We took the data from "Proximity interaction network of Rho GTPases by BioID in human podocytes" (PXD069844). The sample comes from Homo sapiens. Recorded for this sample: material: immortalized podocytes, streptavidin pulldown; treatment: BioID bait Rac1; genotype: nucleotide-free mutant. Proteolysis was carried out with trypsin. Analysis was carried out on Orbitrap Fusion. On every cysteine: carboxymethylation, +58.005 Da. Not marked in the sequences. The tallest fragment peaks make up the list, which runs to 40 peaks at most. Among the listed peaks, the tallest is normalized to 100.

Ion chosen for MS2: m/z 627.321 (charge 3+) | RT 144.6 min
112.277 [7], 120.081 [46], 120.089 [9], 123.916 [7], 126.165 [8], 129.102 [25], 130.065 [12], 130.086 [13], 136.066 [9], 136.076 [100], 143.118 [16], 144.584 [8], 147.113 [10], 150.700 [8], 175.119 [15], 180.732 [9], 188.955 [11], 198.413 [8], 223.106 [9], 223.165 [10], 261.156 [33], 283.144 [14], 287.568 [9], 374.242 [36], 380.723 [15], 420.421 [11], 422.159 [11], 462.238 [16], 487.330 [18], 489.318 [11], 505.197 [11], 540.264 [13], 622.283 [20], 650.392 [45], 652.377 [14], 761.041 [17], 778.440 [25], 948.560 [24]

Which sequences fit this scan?
YEETVFYGLQYILNK
Reliability: 0.99

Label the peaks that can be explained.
[(147.113, "y1"), (261.156, "y2"), (374.242, "y3"), (487.330, "y4"), (650.392, "y5"), (778.440, "y6"), (948.560, "y8"), (422.159, "b3"), (622.283, "b5"), (129.102, "y1-18"), (130.086, "y1-17"), (505.197, "b4-18"), (462.238, "internal YGLQ"), (120.081, "Imm-F"), (136.076, "Imm-Y")]

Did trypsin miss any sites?
None were missed.

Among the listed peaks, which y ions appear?
y1, y2, y3, y4, y5, y6 and y8.

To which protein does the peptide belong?
Nicotinamide phosphoribosyltransferase (NAMPT, P43490), residues 54 to 68.